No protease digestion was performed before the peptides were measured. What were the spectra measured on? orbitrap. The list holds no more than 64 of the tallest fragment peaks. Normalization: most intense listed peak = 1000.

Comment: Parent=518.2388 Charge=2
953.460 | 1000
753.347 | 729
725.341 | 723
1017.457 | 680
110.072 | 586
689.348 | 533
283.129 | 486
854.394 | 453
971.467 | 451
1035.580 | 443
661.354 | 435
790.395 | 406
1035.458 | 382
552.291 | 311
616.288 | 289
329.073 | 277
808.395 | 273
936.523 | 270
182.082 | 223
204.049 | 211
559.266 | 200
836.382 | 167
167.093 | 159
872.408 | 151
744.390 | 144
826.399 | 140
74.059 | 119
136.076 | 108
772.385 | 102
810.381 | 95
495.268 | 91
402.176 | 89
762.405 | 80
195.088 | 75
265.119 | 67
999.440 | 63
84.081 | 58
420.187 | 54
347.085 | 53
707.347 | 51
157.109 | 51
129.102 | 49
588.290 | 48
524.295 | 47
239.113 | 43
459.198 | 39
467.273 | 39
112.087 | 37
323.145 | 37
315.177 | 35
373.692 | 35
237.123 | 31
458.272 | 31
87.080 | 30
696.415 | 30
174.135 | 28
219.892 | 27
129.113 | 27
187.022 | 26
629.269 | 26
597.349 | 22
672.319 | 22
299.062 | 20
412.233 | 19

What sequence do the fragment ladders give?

Precursor: m/z 518.2388; charge: 2+; neutral mass: 1034.463 Da.

y series | from C-terminus | start H2O + H+ (19.018):
y1 182.082: +163.064 = Y
y2 283.129: +101.047 = T
y3 420.187: +137.058 = H
The whole peptide (MH+) lies 615.28 above the last y ion, matching a stretch that the mass alone does not identify

The b series goes from the N-terminus, and its starting value is a proton (1.007):
b 315.177: +314.170 = a gap, perhaps K + W
b 412.233: +97.056 = P
b 559.266: +147.033 = M(+15.99)
b 616.288: +57.022 = G
b 753.347: +137.059 = H
b 854.394: +101.047 = T
From the last b ion to the whole peptide (MH+ - H2O): 163.07 = Y

The steps fix [gap 314.170]PM[+15.9949]GHTY, where a mass stands for residues that they leave open.

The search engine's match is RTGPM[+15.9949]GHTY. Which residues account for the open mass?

RTG accounts for the 314.170 gap (calc. 314.170).
Total: 1034.460 Da calculated, 1034.463 Da from the precursor.

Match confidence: 0.99
Ion assignments:
immonium H: 110.072
immonium R-NH3: 112.087
a1: 129.113
immonium Y: 136.076
y1: 182.082
y2-H2O: 265.119
y2: 283.129
b3: 315.177
y3-H2O: 402.176
b4: 412.233
y3: 420.187
y4-H2O: 459.198
b5-CH4SO: 495.268
b6-CH4SO: 552.291
b5: 559.266
a6: 588.290
b6: 616.288
b7-CH4SO: 689.348
b7: 753.347
b8-CH4SO: 790.395
a8: 826.399
b8-H2O: 836.382
b8: 854.394